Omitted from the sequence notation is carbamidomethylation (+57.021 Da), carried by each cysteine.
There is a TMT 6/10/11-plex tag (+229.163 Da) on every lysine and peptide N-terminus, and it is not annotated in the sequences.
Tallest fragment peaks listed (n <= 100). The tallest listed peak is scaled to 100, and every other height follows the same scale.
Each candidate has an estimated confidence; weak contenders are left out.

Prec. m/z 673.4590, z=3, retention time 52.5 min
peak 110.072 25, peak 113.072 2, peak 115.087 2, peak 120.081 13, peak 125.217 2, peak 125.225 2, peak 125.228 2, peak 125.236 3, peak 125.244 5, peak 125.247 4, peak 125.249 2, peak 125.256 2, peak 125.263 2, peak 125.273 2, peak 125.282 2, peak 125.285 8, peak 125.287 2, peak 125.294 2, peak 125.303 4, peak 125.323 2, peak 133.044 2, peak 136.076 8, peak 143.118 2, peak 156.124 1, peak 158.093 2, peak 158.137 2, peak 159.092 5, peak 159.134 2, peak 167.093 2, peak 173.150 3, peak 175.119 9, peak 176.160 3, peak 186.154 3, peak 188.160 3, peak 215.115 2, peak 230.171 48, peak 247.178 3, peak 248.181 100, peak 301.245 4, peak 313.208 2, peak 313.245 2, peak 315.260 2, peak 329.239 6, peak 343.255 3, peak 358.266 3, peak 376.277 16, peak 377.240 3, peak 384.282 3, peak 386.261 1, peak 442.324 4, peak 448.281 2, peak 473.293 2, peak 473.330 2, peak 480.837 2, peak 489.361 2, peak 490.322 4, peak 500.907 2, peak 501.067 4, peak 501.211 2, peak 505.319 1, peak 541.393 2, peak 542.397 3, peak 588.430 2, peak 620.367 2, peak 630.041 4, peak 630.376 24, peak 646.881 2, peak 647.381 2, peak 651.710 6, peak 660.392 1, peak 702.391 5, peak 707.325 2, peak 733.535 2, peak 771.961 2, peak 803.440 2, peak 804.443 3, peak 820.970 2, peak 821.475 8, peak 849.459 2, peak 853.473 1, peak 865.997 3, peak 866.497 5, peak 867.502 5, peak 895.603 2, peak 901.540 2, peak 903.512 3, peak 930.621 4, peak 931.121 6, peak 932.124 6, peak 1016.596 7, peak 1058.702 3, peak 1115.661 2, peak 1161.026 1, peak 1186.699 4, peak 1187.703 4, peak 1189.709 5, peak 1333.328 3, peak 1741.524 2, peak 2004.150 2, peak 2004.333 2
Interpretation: FIIKPIDKK
Posterior probability: 90%
Elemental formula: C86[13C]16H172N16[15N]4O20
Theoretical neutral mass: 2017.3475 Da
Mass error: +3.8 ppm
Matched intensity: 19%
Cleavages seen: 5 of 8
Measured neutral mass: 2017.355 Da
Fragment annotation:
y1+ 376.277
y2+ 733.535
y5+ 1058.702
b1+ 377.240
b2+ 490.322
b4++ 480.837
y1-H2O+ 358.266
immonium F 120.081
tag ion 230.171

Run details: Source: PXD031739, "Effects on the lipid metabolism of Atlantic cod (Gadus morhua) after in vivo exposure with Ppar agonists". The sample was obtained from Gadus morhua. Sample conditions: material: liver. Enzyme used for proteolysis: trypsin. The instrument was Q Exactive, and the fragmentation method was HCD.